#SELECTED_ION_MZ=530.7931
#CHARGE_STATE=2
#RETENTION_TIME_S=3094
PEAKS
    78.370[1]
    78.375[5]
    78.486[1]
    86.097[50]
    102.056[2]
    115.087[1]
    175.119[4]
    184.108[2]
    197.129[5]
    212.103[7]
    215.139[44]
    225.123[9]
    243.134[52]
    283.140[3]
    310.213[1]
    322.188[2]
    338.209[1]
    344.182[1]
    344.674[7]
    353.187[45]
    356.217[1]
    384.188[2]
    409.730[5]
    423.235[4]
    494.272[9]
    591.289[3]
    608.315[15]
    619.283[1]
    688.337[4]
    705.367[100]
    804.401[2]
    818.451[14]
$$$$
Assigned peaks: 86.097 -> imm. L/I | 102.056 -> a1 | 175.119 -> y1 | 184.108 -> internal-PN-CO | 212.103 -> internal-PN | 215.139 -> a2 | 225.123 -> b2-H2O | 243.134 -> b2 | 283.140 -> internal-PNA | 322.188 -> y2 | 338.209 -> b3-H2O | 344.182 -> y6-H2O 2+ | 344.674 -> y6-NH3 2+ | 353.187 -> y6 2+ | 356.217 -> b3 | 384.188 -> internal-PNAT | 409.730 -> y7 2+ | 423.235 -> y3 | 494.272 -> y4 | 591.289 -> y5-NH3 | 608.315 -> y5 | 688.337 -> y6-NH3 | 705.367 -> y6 | 818.451 -> y7
Peptide candidates:
1) ELLPNATFR [0.99]
Modified residues: none
Formula: C48H77N13O14
Bond coverage: 7 of 8
Protein match: Translation initiation factor IF-1 (infA, A1B2Z3)
Taxon: Paracoccus denitrificans
Order not fixed by the main ion series: E1-L2

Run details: Material from Paracoccus denitrificans SD1 was analysed. Experimental condition: material: cells. Digestion of the proteins employed trypsin. Instrument = Orbitrap Exploris 480; fragmentation = HCD.